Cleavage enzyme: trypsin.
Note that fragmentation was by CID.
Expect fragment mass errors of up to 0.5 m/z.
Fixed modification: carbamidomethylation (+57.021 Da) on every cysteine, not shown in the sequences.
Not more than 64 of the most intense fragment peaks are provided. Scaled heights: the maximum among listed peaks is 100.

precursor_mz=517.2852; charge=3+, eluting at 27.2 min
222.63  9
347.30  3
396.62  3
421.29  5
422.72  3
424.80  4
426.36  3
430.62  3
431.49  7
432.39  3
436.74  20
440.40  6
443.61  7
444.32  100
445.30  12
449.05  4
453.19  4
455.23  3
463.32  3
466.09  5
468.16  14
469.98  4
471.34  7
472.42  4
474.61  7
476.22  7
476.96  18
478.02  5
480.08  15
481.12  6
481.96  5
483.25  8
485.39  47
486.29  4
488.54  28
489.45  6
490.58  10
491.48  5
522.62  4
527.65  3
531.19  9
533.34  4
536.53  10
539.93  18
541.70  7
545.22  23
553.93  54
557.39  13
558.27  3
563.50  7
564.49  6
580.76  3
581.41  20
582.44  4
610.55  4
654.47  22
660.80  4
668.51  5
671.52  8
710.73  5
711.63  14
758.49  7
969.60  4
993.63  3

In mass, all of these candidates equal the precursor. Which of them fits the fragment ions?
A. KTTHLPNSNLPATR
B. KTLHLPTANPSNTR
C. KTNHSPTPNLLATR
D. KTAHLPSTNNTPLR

A fits best. For the b and y ions, the match counts are 19 for A, 9 for B, 8 for C and 4 for D.

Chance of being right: 99%
Labelled peaks:
347.30 y3
444.32 y4
222.63 y4++
557.39 y5
671.52 y6
758.49 y7
436.74 y8++
969.60 y9
485.39 y9++
610.55 y11++
711.63 y13++
468.16 b4
581.41 b5
993.63 b9
553.93 b10++
654.47 y6-NH3
488.54 b9-H2O++
445.30 y4 M+1
558.27 y5 M+1
582.44 b5 M+1